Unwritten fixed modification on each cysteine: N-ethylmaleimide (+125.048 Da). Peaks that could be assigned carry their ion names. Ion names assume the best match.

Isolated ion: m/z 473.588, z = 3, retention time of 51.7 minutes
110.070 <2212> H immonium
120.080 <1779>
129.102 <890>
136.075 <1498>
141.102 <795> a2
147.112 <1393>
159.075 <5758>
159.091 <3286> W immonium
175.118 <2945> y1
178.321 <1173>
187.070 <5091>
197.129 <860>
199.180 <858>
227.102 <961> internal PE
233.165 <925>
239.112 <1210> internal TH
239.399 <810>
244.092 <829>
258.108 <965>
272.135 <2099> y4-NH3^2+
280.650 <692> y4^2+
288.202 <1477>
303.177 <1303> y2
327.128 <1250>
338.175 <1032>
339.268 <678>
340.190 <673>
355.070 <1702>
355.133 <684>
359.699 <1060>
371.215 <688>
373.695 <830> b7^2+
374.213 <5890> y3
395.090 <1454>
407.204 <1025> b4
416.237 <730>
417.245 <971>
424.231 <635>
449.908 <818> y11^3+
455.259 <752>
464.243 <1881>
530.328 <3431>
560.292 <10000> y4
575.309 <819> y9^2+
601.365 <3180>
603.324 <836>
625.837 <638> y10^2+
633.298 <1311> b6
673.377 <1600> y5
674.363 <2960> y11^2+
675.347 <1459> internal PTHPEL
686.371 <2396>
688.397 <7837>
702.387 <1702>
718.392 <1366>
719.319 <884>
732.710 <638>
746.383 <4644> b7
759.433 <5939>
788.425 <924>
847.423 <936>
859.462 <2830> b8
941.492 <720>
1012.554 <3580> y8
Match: APTHPELLWAQR (very strong)
Modifications: none
Formula: C65H99N19O17
Share of listed intensity explained: 44%
Precursor neutral mass: 1417.742 Da
Order not shown by the fragments: P5-E6

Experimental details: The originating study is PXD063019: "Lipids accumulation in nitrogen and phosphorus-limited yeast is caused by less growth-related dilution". Organisms in this study: Yarrowia lipolytica and Rhodotorula toruloides. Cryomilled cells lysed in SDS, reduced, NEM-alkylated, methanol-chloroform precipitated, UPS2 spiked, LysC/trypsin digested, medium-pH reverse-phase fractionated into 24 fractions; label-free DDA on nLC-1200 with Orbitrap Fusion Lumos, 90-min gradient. The sample: strain: IFO0880; material: cells; method: label-free data-dependent acquisition, Orbitrap Fusion Lumos. Protease used: trypsin. The fragmentation method was HCD.